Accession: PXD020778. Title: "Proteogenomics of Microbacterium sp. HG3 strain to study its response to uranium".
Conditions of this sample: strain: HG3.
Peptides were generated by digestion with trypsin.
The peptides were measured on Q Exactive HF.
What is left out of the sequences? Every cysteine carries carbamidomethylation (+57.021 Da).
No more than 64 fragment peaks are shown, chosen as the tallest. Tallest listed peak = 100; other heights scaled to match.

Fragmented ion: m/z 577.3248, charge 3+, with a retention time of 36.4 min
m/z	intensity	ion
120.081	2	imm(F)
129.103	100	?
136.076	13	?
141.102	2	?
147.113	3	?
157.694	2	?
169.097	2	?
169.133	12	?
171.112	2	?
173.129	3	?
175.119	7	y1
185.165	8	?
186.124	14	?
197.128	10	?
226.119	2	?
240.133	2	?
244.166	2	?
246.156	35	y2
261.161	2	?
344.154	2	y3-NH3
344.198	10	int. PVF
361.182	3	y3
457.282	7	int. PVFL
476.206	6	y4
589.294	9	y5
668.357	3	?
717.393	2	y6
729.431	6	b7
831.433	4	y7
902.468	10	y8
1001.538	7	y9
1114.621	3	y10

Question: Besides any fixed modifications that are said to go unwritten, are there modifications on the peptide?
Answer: No reportable modification.

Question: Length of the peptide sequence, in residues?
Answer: It has 16 residues.

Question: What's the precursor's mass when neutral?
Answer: Mass (neutral) 1728.953 Da, computed as (m/z − 1.00728) × 3.

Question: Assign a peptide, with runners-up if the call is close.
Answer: SGKPVFLVANKIDDAR [99%]

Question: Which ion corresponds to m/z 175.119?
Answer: Peak at m/z 175.119, assigned y1: the last residue (R), charge 1+.

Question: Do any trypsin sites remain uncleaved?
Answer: 1, located after K11.

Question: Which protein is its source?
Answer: GTPase Der (der, A0A4Y4BCM1, Microbacterium maritypicum), residues 172 to 187.